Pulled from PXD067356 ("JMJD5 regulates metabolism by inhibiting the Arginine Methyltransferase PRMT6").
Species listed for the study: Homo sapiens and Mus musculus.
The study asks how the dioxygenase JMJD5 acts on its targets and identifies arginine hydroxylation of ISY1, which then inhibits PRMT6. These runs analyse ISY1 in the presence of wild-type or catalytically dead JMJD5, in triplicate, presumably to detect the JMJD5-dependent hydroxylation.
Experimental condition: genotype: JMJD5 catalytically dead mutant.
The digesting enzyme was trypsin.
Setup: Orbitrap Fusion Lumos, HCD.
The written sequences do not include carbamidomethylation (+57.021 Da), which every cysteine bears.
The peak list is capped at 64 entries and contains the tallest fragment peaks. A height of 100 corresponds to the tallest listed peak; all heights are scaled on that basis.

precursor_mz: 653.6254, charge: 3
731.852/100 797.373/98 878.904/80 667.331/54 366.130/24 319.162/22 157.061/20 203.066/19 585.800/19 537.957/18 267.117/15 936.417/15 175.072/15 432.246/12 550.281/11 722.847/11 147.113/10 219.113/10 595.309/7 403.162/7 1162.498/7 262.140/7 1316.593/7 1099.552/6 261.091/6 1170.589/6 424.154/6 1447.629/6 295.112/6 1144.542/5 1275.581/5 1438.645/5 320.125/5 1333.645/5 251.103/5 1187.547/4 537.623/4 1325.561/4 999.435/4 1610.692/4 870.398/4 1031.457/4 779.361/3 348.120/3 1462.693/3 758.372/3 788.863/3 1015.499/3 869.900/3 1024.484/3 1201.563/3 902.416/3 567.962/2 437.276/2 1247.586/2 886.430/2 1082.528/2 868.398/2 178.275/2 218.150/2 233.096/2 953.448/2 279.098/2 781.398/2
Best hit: SDYMEYAGRQYYLGDK
Estimated probability: 99%
Chemical formula: C87H123N21O29S; Calculated mass: 1957.8516 Da; Precursor error: +1.4 ppm; Matched intensity: 79%; Bond coverage: 14 of 15; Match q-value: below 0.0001; From protein: UDP-N-acetylglucosamine transferase subunit ALG13 (ALG13, Q9NP73); Residues: 483-498; Species: Homo sapiens
Marked peaks: 147.113 is y1; 175.072 is a2; 203.066 is b2; 233.096 is int ME-CO; 251.103 is int DY-CO; 261.091 is int ME; 262.140 is y2; 267.117 is int YM-CO; 279.098 is int DY; 295.112 is int YM; 319.162 is y3; 348.120 is b3-H2O; 366.130 is b3; 424.154 is int YME; 432.246 is y4; 550.281 is y9^2+; 585.800 is y10^2+; 595.309 is y5; 667.331 is y11^2+; 722.847 is y12-H2O^2+; 731.852 is y12^2+; 758.372 is y6; 788.863 is y13-NH3^2+; 797.373 is y13^2+; 869.900 is y14-H2O^2+; 870.398 is y14-NH3^2+; 878.904 is y14^2+; 886.430 is y7; 936.417 is y15^2+; 1082.528 is y9-NH3; 1099.552 is y9; 1170.589 is y10; 1333.645 is y11; 1462.693 is y12